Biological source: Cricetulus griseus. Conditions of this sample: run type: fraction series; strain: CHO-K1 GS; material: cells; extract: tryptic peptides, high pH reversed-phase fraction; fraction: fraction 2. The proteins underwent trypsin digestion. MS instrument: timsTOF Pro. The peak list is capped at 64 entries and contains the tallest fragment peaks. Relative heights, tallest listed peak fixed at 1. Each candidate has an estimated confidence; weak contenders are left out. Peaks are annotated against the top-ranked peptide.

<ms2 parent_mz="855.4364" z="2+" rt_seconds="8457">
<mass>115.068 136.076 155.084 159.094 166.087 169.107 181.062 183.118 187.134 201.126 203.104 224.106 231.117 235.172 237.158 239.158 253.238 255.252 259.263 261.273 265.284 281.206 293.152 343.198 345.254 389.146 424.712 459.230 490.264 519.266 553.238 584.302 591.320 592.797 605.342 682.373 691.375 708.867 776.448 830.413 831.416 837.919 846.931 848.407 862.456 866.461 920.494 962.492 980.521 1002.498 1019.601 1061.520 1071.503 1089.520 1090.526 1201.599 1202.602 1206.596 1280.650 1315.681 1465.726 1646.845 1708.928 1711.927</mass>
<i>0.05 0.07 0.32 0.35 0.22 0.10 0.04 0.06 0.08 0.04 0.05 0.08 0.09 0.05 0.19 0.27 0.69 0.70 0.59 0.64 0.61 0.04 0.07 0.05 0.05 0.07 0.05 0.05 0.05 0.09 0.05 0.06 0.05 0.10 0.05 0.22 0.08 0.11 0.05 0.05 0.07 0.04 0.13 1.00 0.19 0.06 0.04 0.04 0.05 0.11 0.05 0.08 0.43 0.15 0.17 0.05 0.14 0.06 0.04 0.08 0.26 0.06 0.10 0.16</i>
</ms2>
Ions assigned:
166.087 y1 +F
862.456 y8
848.407 b5
1002.498 b7 +PG
1089.520 b8 +S
1202.602 b9 +L
1315.681 b10 +L
490.264 y4-H2O
691.375 y6-NH3
1071.503 b8-H2O
1061.520 a8
846.931 precursor-NH3++
343.198 LTQ internal
1090.526 b8 13C
Putative IDs:
* (tmtpro)-GQNEDPGSLLTQF: almost certain
Formula: C68[13C]7H117N17[15N]2O26
Intensity explained: 28%
Bond coverage: 6 of 12
Neutral mass: 1708.858 Da
Cleavage: one end was not made by the enzyme